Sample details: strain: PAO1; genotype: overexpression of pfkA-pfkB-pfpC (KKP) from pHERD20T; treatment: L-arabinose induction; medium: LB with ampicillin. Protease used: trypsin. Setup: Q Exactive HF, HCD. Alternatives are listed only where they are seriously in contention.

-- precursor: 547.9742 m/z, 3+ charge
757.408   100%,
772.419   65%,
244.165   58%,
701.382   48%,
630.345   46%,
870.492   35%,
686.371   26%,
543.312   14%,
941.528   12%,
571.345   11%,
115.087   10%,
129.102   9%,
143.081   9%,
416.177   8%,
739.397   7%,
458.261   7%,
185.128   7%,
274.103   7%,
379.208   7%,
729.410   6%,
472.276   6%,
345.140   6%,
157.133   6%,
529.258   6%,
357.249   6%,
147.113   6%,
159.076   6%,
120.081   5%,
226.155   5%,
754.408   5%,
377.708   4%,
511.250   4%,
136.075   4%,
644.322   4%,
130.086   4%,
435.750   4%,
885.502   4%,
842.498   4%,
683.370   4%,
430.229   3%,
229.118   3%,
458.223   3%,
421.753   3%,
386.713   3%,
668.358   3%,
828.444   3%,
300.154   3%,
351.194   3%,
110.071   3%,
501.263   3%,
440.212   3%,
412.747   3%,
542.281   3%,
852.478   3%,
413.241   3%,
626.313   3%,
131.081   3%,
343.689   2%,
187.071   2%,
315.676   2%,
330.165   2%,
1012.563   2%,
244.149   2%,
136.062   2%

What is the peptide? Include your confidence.
KSELIDAIAASADIPK
Confidence: 99%

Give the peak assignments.
ion	m/z
y1	147.113
y2	244.165
y3	357.249
y4	472.276
y5	543.312
y6	630.345
y6++	315.676
y7	701.382
y7++	351.194
y8	772.419
y8++	386.713
y9	885.502
b4	458.261
b5	571.345
b6	686.371
b6++	343.689
b7	757.408
b7++	379.208
b8	870.492
b8++	435.750
b9	941.528
b10	1012.563
y1-H2O	129.102
y1-NH3	130.086
y2-H2O	226.155
y7-H2O	683.370
y8-H2O	754.408
y8-H2O++	377.708
b6-H2O	668.358
b7-H2O	739.397
b8-H2O	852.478
a7	729.410
a8	842.498
internal AA-CO	115.087
internal AS-CO	131.081
internal AA	143.081
internal AI-CO	157.133
internal AS	159.076
internal AI	185.128
internal DA	187.071
internal ID	229.118
internal SAD	274.103
internal IDA	300.154
internal SEL	330.165
internal ASAD	345.140
internal LIDA	413.241

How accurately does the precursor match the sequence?
The deviation from the calculated m/z of 547.9734 is +1.4 ppm.